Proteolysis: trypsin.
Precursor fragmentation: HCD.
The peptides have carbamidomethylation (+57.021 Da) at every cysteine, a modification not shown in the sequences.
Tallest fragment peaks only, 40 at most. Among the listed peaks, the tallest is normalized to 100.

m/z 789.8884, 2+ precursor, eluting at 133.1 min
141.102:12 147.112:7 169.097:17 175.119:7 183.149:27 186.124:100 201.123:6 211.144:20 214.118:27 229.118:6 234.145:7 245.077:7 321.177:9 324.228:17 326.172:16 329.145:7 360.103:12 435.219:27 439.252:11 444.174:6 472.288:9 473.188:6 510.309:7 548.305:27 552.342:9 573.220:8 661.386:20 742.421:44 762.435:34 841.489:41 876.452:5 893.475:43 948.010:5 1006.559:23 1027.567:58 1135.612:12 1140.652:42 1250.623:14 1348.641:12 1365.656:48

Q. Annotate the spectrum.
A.
147.112	y1 +K
234.145	y2 +S
321.177	y3 +S
435.219	y4 +N
548.305	y5 +L
661.386	y6 +L
762.435	y7 +T
893.475	y8 +M
1006.559	y9 +L
1135.612	y10 +E
1250.623	y11 +D
1365.656	y12 +N(deam)
214.118	b2 +NV
329.145	b3 +N(deam)
444.174	b4 +D
573.220	b5 +E
876.452	y8-NH3
1348.641	y12-NH3
186.124	a2
245.077	DE internal
360.103	N(deam)DE internal
473.188	N(deam)DEL internal

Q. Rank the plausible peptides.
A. NVN(deam)DELMTLLNSSK
Chance of being right: 0.99

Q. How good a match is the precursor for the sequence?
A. Taking 789.8876 as the calculated m/z, the error equals +1.0 ppm.

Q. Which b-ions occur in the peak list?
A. b2, b3, b4 and b5.

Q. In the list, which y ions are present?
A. y1, y2, y3, y4, y5, y6, y7, y8, y9, y10, y11 and y12.